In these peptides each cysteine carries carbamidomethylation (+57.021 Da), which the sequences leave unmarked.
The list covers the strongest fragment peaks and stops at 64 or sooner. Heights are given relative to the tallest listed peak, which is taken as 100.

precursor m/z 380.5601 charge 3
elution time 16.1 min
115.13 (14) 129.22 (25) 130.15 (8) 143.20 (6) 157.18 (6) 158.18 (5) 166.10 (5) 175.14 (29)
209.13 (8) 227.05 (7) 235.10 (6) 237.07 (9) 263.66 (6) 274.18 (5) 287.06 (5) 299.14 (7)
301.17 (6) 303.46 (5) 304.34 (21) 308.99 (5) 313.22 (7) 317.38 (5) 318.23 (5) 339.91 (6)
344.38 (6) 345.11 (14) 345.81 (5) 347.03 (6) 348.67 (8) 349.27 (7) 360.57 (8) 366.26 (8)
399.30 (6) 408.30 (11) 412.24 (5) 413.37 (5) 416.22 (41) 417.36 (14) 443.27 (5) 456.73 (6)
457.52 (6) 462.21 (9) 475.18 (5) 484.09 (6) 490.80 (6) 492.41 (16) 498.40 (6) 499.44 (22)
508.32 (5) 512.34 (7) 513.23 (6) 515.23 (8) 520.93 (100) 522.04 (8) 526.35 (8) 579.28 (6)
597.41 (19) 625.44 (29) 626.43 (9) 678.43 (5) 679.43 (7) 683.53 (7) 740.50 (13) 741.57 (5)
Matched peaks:
175.14	y1 +R
274.18	y2 +V
345.11	y3 +A
416.22	y4 +A
515.23	y5 +V
683.53	y7 +PA
740.50	y8 +G
492.41	y10^2 +SR
520.93	y11^2 +G
625.44	b7
304.34	b7-H2O^2
129.22	a2
417.36	y4 isotope
626.43	b7 isotope
741.57	y8 isotope
Plausible peptides: {"VGSRGPAVAAVR": "confident, 99%"}
Modified residues: none
Theoretical neutral mass: 1138.6571 Da
Explained intensity: 49%
Source protein: L,D-transpeptidase family protein (KEC54_08040, A0A1P8QIM4)
Protein positions: 94-105
Protein's organism: Methylorubrum extorquens
Neutral mass: 1138.658 Da
Order taken from the database: S3-R4, P6-A7

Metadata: The biological material was derived from Methylorubrum extorquens PA1. The digestion used trypsin. MS instrument: Orbitrap Fusion | fragmentation: HCD. Fragment m/z values are accurate only to about 0.5.